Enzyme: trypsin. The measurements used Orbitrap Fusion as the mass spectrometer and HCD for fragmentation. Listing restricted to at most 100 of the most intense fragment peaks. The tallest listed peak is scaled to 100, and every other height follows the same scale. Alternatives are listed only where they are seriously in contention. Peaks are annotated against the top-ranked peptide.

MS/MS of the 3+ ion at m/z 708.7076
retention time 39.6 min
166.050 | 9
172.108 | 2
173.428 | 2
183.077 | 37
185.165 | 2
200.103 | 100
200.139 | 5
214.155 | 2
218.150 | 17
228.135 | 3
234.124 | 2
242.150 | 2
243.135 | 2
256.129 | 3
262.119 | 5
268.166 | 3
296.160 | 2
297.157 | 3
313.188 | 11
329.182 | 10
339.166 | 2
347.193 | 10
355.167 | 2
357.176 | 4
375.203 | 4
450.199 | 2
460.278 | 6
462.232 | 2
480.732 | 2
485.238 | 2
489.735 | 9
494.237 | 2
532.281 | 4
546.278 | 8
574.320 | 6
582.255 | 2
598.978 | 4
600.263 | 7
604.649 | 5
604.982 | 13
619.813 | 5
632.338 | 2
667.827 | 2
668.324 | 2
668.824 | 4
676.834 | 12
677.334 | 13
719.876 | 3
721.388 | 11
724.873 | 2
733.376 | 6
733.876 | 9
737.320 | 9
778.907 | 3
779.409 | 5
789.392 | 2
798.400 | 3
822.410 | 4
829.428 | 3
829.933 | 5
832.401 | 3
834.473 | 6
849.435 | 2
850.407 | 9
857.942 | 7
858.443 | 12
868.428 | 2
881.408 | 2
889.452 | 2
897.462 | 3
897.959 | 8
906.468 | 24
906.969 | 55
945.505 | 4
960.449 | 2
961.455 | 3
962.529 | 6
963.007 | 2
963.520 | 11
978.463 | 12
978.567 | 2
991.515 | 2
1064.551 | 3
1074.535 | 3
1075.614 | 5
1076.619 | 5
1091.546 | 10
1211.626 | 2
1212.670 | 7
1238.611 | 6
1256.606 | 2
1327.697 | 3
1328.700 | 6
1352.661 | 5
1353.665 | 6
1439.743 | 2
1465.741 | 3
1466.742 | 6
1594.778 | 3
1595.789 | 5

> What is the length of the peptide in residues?
19 residues.

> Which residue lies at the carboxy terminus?
The residue is lysine (K).

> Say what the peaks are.
218.150 -> y2 +AK | 347.193 -> y3 +E | 460.278 -> y4 +I | 574.320 -> y5 +N | 721.388 -> y6 +F | 834.473 -> y7 +I | 962.529 -> y8 +Q | 1075.614 -> y9 +L | 1212.670 -> y10 +H | 1327.697 -> y11 +D | 778.907 -> y13^2+ +TQ | 829.428 -> y14^2+ +T | 857.942 -> y15^2+ +G | 906.468 -> y16^2+ +P | 604.649 -> y16^3+ | 963.007 -> y17^2+ +L | 200.103 -> b2 +AQ | 313.188 -> b3 +L | 200.139 -> y2-H2O | 329.182 -> y3-H2O | 945.505 -> y8-NH3 | 719.876 -> y12-NH3^2+ | 849.435 -> y15-NH3^2+ | 897.462 -> y16-H2O^2+ | 897.959 -> y16-NH3^2+ | 183.077 -> b2-NH3 | 296.160 -> b3-NH3 | 779.409 -> b8-H2O | 172.108 -> a2 | 214.155 -> int. QL-CO | 228.135 -> int. NI | 234.124 -> int. FN-CO | 242.150 -> int. QL | 243.135 -> int. IE | 256.129 -> int. PGT | 262.119 -> int. FN | 268.166 -> int. LPG | 339.166 -> int. NIE-H2O | 357.176 -> int. NIE | 375.203 -> int. IFN | 485.238 -> int. PGTTQ | 494.237 -> int. QDHL | 600.263 -> int. PGTTQD | 829.933 -> y14^2+ 13C | 858.443 -> y15^2+ 13C | 1076.619 -> y9 13C

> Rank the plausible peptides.
AQLPGTTQDHLQIFNIEAK
Estimated probability: 99%